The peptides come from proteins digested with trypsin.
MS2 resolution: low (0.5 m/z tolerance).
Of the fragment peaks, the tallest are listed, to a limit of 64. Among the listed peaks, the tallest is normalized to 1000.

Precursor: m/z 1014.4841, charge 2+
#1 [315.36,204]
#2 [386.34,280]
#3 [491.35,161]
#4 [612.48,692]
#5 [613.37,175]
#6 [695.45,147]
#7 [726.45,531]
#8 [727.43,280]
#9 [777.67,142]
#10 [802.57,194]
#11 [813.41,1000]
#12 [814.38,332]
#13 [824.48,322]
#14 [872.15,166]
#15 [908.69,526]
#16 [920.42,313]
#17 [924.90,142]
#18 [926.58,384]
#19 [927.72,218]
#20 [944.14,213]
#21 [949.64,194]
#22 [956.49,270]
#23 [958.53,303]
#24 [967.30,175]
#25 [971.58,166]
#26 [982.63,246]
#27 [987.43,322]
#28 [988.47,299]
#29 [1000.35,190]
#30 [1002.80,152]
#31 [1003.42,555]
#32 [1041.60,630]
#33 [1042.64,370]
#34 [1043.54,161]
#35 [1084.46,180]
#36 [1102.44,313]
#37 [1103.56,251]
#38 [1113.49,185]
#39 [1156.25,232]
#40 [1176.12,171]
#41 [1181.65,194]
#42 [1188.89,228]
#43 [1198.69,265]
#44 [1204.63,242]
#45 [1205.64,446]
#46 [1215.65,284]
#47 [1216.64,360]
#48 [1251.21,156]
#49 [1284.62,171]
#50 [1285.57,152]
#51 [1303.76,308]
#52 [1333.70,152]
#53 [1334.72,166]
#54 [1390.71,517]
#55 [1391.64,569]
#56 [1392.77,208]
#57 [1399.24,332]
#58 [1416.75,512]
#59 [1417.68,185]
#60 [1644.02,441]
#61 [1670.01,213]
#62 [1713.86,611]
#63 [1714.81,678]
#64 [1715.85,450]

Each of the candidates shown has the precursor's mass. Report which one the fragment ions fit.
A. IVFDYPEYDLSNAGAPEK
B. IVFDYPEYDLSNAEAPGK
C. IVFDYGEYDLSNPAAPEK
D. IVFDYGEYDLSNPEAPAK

Option: D; peptide: IVFDYGEYDLSNPEAPAK. b and y ions matched to peaks: 4 for A, 4 for B, 16 for C and 19 for D.

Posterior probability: 99%
Assigned peaks: 315.36 [y3]; 386.34 [y4]; 612.48 [y6]; 613.37 [y6 13C]; 695.45 [b6]; 726.45 [y7]; 727.43 [y7 13C]; 777.67 [y14++]; 813.41 [y8]; 814.38 [y8 13C]; 824.48 [b7]; 908.69 [y16++]; 926.58 [y9]; 927.72 [y9 13C]; 987.43 [b8]; 1041.60 [y10]; 1042.64 [y10 13C]; 1084.46 [b9-H2O]; 1102.44 [b9]; 1103.56 [b9 13C]; 1204.63 [y11]; 1215.65 [b10]; 1284.62 [b11-H2O]; 1285.57 [b11-H2O 13C]; 1333.70 [y12]; 1390.71 [y13]; 1416.75 [b12]; 1417.68 [b12 13C]; 1713.86 [b15]; 1714.81 [b15 13C]